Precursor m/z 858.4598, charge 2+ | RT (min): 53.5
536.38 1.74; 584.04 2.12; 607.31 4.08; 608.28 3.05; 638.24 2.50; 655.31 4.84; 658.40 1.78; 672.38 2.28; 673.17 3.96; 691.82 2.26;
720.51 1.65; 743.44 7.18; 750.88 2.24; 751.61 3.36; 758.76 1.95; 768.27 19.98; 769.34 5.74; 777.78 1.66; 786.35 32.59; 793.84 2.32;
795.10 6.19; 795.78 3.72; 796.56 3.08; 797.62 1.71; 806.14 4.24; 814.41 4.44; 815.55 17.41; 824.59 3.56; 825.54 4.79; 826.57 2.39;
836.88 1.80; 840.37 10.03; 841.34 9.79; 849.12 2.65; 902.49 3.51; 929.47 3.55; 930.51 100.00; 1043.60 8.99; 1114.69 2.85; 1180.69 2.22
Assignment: TLMQQALPPEAQQVR[+6.0201]
Assignment confidence: 90%
Monoisotopic mass: 1714.9132 Da | Precursor error: -4.7 ppm | Bonds covered: 5 of 14 | From protein: ADP-ribosylation factor-binding protein GGA1 (Gga1, Q8R0H9) | Residues: 428-442 | Protein's organism: Mus musculus | Measured neutral mass: 1714.905 Da | Residues the ladder does not order: T1-Q5, P8-E10, Q12-R15
Peak labels:
y4 536.38
y5 607.31
b6-H2O 655.31
b6 673.17
b7-H2O 768.27
b7 786.35
y7-H2O 815.55
y8 930.51
y9 1043.60
y10 1114.69
b11 1180.69

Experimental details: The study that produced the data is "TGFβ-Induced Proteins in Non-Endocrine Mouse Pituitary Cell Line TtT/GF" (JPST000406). Species of origin: Mus musculus. TtT/GF cells SILAC-labelled (light Arg/Lys vs 13C6 Arg/Lys); vehicle (light) mixed with TGFβ or SB431542 (heavy) samples; proteins fractionated into about 24 fractions; LC-MS/MS on LTQ Orbitrap. Sample conditions: strain: TtT/GF; material: cultured cells; silac mix: vehicle (light) and TGFβ (heavy); fraction: fraction 10. Proteins were subjected to digestion with trypsin. The mass spectrometer was LTQ Orbitrap. Fragments were measured at unit resolution, so match them within 0.5 m/z.